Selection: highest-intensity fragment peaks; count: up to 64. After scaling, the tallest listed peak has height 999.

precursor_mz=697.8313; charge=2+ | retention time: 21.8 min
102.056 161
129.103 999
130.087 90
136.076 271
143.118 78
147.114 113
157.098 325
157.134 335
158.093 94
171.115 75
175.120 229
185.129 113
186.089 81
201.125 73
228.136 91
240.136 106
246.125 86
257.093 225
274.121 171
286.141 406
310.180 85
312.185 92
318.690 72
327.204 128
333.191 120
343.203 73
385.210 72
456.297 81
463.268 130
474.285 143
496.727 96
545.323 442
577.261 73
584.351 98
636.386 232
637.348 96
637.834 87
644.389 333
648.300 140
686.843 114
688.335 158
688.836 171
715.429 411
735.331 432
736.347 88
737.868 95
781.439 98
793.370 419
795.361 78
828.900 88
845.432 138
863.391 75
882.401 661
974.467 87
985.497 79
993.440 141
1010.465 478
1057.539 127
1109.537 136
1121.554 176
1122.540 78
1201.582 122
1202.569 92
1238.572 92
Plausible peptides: {"GVEVQFSAEDASR": 0.90}
Elemental formula: C58H91N17O23
Calculated mass: 1393.6474 Da
Precursor error: +0.5 ppm
Explained intensity: 43%
Ions assigned: imm(E) = 102.056; a2 = 129.103; b2 = 157.098; y1-NH3 = 158.093; y1 = 175.120; int VQ = 228.136; b3 = 286.141; y3 = 333.191; b4 = 385.210; y9-H2O++ = 496.727; y5 = 577.261; y6 = 648.300; precursor-H2O++ = 688.836; y7 = 735.331; y8 = 882.401; y9-NH3 = 993.440; y9 = 1010.465; y10 = 1109.537; y11 = 1238.572

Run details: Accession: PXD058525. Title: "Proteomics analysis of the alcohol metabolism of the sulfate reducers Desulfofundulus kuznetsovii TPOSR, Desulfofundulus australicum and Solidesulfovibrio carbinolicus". The sample: material: cells; genotype: wild type; treatment: electron donor: ethanol; dose: 20 mM; medium: sulfate basal medium with cobalt and vitamin B12; time: mid-exponential phase. Digestion: trypsin. Acquisition details: instrument Orbitrap Exploris 480, fragmentation HCD.